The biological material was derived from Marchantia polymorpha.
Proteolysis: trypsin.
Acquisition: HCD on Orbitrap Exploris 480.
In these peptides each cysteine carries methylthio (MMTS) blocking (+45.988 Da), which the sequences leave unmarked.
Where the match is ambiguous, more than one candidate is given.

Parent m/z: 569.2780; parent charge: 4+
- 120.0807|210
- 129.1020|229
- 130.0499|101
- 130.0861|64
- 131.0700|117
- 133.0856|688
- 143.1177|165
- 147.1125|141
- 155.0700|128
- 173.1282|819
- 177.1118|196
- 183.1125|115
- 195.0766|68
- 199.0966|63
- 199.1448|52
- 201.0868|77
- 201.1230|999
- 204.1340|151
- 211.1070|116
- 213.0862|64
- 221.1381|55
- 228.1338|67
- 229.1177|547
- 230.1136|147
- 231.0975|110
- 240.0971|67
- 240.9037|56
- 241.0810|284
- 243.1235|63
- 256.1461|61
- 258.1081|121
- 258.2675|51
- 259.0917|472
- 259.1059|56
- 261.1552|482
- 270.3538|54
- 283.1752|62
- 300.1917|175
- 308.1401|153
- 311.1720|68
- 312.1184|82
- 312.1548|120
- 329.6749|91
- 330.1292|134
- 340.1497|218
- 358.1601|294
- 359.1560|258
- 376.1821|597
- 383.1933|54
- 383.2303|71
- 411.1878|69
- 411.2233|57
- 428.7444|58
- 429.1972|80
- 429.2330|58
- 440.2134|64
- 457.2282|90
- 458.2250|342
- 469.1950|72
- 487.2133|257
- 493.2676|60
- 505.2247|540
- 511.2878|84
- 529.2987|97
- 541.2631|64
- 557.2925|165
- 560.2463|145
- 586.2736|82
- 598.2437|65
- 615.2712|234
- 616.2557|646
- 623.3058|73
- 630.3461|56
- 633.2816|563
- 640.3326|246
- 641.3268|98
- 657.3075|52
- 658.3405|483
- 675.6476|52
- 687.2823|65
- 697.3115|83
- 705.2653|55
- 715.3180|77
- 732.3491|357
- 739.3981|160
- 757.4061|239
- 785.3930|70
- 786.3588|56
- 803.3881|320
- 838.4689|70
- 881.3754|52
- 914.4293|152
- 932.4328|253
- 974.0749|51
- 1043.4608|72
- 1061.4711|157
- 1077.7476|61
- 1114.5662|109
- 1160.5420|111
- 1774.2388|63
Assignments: y1 +K = 147.1125; y2 +G = 204.1340; y3 +G = 261.1552; y4 +N[Deamidated] = 376.1821; y5 +E = 505.2247; y6 +Q = 633.2816; y7 +V = 732.3491; y8 +A = 803.3881; y9 +E = 932.4328; y10 +E = 1061.4711; y11 +V = 1160.5420; b2 +TV = 201.1230; b3 +V = 300.1917; b5 +TQ = 529.2987; b6 +E = 658.3405; b7 +V = 757.4061; b10 +VEE = 1114.5662; y1-H2O = 129.1020; y1-NH3 = 130.0861; y4-NH3 = 359.1560; y5-H2O = 487.2133; y6-H2O = 615.2712; y6-NH3 = 616.2557; y6-H2O^2 = 308.1401; y7-NH3 = 715.3180; y8-NH3 = 786.3588; y10-H2O = 1043.4608; b2-H2O = 183.1125; b4-H2O = 383.2303; b5-H2O = 511.2878; b6-H2O = 640.3326; b7-H2O = 739.3981; b8-H2O = 838.4689; a2 = 173.1282; a6 = 630.3461; internal-VV = 199.1448; internal-EA = 201.0868; internal-EV-H2O = 211.1070; internal-VQ = 228.1338; internal-EV = 229.1177; internal-TQ = 230.1136; internal-EE-CO = 231.0975; internal-QE-H2O = 240.0971; internal-EE-H2O = 241.0810; internal-QE = 258.1081; internal-EE = 259.0917; internal-EEA-H2O = 312.1184; internal-EEA = 330.1292; internal-VEE-H2O = 340.1497; internal-VEE = 358.1601; internal-VEEA = 429.1972; internal-EVVE = 457.2282; internal-VTQE = 458.2250
Suggested sequence: TVVTQEVVEEVEEAVQEN[Deamidated]GGK [99%]
Theoretical neutral mass: 2273.0911 Da
Precursor error: -3.6 ppm
Matched intensity: 74%
Cleavages seen: 16 of 20
Source protein: Nucleolar protein 56 (AXG93_2415s1090, A0A176VUP9)
Protein positions: 561-581
Observed mass: 2273.083 Da